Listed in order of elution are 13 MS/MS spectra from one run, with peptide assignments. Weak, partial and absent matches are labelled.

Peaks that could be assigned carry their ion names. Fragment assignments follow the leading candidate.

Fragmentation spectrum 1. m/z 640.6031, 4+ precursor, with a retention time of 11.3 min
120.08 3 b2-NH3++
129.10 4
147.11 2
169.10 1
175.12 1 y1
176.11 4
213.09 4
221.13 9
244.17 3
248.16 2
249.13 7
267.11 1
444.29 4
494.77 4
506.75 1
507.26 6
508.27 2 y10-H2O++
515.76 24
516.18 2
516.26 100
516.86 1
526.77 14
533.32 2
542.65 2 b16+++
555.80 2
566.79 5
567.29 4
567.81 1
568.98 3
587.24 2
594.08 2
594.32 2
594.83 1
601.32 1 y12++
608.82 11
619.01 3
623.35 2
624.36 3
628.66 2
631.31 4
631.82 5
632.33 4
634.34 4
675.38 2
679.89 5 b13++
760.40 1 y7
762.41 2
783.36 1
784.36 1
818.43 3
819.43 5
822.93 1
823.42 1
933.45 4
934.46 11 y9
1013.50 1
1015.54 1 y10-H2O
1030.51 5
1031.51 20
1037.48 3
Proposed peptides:
1. RVSPPQRPGASPKPAVSSQAADSLR	toss-up
Measured neutral mass: 2558.383 Da

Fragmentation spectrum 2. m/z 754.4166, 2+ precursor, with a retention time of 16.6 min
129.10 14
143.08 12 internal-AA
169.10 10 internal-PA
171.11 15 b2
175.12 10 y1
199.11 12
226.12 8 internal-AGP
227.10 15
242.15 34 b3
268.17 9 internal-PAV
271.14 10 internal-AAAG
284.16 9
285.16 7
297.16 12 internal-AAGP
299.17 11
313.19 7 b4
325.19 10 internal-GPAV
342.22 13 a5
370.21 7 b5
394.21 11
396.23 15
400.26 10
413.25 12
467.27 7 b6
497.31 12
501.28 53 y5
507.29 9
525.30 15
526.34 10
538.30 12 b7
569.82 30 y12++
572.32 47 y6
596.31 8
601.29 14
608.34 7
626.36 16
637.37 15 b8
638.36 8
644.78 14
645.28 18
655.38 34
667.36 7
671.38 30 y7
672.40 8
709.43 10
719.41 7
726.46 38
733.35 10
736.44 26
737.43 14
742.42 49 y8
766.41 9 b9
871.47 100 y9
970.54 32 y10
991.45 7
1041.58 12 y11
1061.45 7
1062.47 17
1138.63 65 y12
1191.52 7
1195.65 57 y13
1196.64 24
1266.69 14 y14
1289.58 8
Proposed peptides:
1. VAAAGPAVEAVAPATGR	near certain
Share of listed intensity explained: 60% | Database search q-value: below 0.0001 | Measured neutral mass: 1506.819 Da

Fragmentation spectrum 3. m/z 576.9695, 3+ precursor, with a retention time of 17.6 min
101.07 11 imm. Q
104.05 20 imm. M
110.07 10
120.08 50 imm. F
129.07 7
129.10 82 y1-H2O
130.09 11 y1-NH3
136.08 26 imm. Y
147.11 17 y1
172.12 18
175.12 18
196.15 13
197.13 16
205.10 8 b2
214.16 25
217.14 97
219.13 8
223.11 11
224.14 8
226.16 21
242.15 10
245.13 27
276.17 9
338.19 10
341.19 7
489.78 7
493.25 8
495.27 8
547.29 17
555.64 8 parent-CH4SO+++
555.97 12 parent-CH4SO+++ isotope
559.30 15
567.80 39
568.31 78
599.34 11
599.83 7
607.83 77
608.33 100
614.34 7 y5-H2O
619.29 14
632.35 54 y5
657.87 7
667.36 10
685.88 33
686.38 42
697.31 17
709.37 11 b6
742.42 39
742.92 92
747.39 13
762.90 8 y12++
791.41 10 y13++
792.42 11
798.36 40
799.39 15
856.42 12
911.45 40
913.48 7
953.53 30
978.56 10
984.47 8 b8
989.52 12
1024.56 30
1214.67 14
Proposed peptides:
1. FGYKNVM[Oxidation]QIPKMEK	very likely
Share of listed intensity explained: 23% | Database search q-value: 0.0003 | Measured neutral mass: 1727.887 Da

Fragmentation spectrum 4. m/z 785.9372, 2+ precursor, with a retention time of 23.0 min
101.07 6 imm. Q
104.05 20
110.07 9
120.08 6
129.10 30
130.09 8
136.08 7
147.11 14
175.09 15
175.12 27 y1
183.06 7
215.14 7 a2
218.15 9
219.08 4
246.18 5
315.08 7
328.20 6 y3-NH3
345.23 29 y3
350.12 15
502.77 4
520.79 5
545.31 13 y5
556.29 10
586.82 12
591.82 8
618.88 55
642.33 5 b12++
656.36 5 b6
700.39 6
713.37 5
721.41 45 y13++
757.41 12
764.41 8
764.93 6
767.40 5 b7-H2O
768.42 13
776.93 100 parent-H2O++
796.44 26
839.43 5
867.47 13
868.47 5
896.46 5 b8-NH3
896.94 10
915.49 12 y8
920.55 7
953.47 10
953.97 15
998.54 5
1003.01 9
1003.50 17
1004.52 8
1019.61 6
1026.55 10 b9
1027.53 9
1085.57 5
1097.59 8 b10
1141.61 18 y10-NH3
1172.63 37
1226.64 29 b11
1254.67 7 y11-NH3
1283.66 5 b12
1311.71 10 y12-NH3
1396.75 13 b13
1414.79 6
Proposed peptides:
1. ELGLSREQIAEGLR	near certain
Share of listed intensity explained: 42% | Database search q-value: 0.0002 | Measured neutral mass: 1569.860 Da

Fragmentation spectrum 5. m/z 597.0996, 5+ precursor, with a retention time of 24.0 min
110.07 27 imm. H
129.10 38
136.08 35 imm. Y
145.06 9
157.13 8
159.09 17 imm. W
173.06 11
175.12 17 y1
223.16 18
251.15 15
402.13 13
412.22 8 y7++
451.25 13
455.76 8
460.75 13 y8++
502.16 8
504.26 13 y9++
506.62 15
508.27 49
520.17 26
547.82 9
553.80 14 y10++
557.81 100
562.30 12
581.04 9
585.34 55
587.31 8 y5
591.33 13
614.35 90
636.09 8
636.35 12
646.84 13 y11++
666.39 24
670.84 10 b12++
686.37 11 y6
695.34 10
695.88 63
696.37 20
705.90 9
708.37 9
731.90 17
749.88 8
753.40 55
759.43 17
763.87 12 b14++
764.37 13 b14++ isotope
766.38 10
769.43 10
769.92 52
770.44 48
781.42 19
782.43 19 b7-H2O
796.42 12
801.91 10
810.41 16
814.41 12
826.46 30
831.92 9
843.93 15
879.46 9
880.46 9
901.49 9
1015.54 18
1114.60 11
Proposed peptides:
1. MTQKLTPRGPDDEGYWVSPHVAFGHR	very likely
Share of listed intensity explained: 18% | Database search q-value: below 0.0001 | Measured neutral mass: 2980.462 Da
Likely also present: HIEVTDALKDYVTKR, 3+, precursor 596.66. Ions: b2 251.15, b6 695.34, b7 766.38, y6 781.42, b8 879.46

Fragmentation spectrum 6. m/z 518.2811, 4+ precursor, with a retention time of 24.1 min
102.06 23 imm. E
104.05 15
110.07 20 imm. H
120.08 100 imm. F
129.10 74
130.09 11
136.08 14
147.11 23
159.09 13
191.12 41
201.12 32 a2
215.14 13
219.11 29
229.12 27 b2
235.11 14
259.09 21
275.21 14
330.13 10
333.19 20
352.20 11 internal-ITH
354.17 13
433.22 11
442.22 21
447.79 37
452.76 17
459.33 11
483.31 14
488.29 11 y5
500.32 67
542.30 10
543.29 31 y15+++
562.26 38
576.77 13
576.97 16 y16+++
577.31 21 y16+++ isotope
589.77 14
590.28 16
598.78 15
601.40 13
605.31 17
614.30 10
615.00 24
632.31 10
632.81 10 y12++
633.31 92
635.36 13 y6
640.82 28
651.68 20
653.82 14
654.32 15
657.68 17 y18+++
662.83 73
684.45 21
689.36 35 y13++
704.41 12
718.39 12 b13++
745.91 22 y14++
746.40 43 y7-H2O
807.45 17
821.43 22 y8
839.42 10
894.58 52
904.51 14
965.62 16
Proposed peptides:
1. VEITHILEEGKGEFAGKGR	near certain
Share of listed intensity explained: 30% | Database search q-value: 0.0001 | Measured neutral mass: 2069.095 Da
Likely also present: FAEEIAPLAIPQKK, 3+, precursor 518.97. Ions: y1 147.11, b2 219.11, y2 275.21, y4 500.32, b5 590.28, y8 894.58, y9 965.62

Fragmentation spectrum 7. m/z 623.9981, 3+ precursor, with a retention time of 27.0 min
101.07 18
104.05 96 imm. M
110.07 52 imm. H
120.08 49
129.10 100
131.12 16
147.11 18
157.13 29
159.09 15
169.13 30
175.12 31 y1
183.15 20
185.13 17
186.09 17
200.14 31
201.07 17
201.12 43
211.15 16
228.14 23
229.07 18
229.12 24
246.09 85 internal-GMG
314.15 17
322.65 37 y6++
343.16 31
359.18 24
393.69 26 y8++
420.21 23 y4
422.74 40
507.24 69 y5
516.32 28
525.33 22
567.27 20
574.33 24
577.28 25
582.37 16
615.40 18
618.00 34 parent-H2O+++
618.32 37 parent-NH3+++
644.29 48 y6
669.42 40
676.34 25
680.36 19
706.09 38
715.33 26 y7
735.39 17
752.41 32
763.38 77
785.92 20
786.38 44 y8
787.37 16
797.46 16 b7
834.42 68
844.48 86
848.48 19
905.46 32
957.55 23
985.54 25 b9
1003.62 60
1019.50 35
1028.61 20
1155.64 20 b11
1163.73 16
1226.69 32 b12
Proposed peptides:
1. GLLERIDTSVAAHSGMGR	very likely
Share of listed intensity explained: 33% | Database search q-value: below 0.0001 | Measured neutral mass: 1868.972 Da
Likely also present: DLNAASVEAAMR, 2+, precursor 624.31. Ions: b2 229.12, b3 343.16, y5 577.28, y7 763.38, y8 834.42, y9 905.46, y10 1019.50

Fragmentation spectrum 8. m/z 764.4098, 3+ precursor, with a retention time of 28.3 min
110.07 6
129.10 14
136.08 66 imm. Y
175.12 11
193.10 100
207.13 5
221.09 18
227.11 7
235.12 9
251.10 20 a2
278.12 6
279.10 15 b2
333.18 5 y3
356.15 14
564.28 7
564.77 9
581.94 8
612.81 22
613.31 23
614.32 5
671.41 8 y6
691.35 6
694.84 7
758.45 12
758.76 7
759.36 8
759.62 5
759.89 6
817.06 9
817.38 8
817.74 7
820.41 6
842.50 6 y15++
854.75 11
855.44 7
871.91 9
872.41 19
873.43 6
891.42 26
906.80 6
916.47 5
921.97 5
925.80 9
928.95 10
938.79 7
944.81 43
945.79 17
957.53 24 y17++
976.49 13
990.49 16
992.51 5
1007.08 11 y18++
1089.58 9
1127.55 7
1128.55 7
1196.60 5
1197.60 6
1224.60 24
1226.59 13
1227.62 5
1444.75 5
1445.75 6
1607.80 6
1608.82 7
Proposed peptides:
1. DYVTESLEERSVVLPLKKGE	very likely
Share of listed intensity explained: 19% | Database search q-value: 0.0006 | Measured neutral mass: 2290.208 Da
Likely also present: GYGGGVIGRYTDLPEEYPHVAEFHTMR, 4+, precursor 763.62. Ions: y1 175.12, b2 221.09, b3 278.12, y7 891.42, y8 990.49, y9 1127.55, y10 1224.60

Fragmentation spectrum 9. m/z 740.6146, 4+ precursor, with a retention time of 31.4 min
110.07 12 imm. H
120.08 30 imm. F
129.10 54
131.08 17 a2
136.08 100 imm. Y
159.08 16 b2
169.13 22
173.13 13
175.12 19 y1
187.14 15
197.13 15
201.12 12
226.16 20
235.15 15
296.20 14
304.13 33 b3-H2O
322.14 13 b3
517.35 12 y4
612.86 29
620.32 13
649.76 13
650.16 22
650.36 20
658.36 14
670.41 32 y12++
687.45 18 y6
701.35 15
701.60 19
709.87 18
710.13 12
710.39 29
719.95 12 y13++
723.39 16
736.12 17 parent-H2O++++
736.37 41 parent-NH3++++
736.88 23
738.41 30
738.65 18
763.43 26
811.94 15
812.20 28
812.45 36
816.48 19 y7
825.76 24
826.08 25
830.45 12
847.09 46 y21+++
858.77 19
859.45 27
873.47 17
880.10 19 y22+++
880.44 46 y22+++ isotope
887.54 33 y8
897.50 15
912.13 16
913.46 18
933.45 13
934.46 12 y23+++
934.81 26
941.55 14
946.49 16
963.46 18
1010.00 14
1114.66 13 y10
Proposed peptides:
1. GTYVM[Oxidation]M[Oxidation]FDHYEDVPKNIAEGIITKR	very likely
Share of listed intensity explained: 40% | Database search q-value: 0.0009 | Measured neutral mass: 2958.429 Da

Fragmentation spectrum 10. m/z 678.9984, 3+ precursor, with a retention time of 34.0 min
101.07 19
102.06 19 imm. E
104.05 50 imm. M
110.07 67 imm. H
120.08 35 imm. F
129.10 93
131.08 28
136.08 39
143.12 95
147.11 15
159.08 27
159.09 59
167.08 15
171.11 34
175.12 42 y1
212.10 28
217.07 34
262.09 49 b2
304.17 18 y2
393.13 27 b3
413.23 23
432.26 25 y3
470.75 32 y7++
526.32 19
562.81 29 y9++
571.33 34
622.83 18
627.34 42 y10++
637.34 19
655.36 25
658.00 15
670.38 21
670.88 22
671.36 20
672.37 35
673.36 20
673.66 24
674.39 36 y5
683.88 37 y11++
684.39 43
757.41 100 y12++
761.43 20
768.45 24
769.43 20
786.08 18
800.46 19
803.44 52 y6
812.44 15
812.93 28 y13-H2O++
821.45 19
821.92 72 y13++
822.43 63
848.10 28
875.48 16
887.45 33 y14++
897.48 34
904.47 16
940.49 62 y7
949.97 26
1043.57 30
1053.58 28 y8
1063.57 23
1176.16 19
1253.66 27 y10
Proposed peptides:
1. M[Oxidation]NMEFIEAIHELEKER	near certain
Share of listed intensity explained: 43% | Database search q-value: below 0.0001 | Measured neutral mass: 2033.973 Da
Likely also present: SALPNSEILIHQPLIGGHGLSGQATEIEIHTR, 5+, precursor 678.57. Ions: b2 159.08, y3 413.23, y4 526.32, y5 655.36, y6 768.45, y7 897.48

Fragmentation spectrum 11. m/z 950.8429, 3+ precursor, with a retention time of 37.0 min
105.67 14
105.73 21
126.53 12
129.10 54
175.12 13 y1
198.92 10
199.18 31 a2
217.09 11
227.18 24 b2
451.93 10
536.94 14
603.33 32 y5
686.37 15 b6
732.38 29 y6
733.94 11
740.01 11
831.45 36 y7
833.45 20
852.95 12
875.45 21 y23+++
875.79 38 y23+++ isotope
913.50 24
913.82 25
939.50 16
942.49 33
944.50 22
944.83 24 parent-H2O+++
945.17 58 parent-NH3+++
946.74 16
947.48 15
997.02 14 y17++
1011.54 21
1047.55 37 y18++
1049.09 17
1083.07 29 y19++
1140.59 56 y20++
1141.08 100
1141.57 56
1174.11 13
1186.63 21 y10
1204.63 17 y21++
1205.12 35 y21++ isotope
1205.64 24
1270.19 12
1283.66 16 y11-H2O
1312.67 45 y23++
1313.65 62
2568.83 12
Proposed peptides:
1. LLSEKDATAIRGFFDQNLVEPVTMR	very likely
Share of listed intensity explained: 47% | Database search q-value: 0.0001 | Measured neutral mass: 2849.507 Da

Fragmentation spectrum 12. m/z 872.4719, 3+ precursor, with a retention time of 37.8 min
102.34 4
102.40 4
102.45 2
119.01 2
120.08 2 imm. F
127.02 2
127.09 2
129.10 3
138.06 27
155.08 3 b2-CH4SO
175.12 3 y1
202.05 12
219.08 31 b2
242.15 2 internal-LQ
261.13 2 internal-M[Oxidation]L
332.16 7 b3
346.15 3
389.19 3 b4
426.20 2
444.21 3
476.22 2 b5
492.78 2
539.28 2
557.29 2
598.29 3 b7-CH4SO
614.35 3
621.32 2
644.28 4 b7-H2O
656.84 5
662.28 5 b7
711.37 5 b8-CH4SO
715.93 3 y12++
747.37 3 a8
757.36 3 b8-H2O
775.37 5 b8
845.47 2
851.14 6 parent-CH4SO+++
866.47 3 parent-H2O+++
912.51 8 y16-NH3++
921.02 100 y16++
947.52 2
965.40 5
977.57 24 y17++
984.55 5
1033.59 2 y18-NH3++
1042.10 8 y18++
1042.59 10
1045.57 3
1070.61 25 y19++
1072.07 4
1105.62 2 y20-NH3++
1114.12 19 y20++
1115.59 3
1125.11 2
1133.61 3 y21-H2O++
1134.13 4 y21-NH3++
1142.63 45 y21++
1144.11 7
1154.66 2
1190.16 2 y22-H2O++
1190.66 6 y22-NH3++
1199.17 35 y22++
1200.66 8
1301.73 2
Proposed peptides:
1. AM[Oxidation]LGSGELPPSEFSRAEVLQILVR	very likely
Share of listed intensity explained: 73% | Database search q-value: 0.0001 | Measured neutral mass: 2614.394 Da

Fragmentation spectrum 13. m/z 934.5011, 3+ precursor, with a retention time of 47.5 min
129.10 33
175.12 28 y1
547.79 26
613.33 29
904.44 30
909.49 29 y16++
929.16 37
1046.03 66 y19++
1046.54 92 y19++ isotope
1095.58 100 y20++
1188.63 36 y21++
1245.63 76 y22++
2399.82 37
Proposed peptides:
1. VLVNWVTGDFLRLLNANQQSAAESR	very likely
Share of listed intensity explained: 69% | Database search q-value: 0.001 | Measured neutral mass: 2800.481 Da

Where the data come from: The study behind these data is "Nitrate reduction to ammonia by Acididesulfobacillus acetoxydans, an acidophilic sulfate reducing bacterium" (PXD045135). Organism: Acididesulfobacillus acetoxydans. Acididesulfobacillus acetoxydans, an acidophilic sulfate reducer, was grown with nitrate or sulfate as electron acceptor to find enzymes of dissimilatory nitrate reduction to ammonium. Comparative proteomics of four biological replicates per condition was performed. Digested with trypsin. Spectra from Orbitrap Exploris 480, fragmentation method HCD.